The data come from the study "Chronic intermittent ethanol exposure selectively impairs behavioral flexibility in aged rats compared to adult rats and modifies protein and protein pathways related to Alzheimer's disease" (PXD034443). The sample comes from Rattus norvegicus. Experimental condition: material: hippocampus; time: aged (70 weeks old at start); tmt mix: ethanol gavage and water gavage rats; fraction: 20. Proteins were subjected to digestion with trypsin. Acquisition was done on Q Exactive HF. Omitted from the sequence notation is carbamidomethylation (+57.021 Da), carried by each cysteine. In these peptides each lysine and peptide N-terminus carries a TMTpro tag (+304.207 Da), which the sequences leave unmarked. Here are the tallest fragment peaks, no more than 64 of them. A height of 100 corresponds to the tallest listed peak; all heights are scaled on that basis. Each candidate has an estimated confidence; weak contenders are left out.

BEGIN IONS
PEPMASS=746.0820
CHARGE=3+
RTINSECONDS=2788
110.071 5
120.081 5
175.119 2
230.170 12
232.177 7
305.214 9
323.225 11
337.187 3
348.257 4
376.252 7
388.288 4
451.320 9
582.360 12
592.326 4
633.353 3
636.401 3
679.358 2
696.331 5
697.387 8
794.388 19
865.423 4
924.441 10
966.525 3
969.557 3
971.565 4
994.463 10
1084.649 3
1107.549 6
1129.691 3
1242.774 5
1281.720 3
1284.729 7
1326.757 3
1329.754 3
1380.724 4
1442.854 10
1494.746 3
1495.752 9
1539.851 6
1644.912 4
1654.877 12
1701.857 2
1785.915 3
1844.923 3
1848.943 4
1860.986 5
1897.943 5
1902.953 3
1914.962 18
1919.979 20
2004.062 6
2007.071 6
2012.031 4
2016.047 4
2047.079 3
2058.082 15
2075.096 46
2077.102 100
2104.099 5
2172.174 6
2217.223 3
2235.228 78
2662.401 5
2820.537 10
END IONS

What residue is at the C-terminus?
K, lysine.

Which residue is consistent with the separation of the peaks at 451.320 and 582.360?
The residue mass of methionine (M) is 131.040, which matches the gap of 131.040.

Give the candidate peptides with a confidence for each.
ASESDAEIKDMK - confident

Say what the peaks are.
305.214 whole tag, 348.257 a1, 376.252 b1, 451.320 y1, 582.360 y2, 592.326 b3, 679.358 b4, 697.387 y3, 794.388 b5, 865.423 b6, 994.463 b7, 1107.549 b8, 1129.691 y4, 1242.774 y5, 1442.854 y7, 1539.851 b9, 1644.912 y9, 1654.877 b10, 1785.915 b11, 1860.986 y11

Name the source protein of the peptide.
Sperm antigen with calponin homology and coiled-coil domains 1 (Specc1, A0A0G2K5D7), residues 651 to 662.

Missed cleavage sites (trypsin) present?
1 left uncut: after K9.

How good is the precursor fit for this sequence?
m/z (calc) = 746.0819; error = +0.2 ppm.

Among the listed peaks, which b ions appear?
b1, b3, b4, b5, b6, b7, b8, b9, b10 and b11.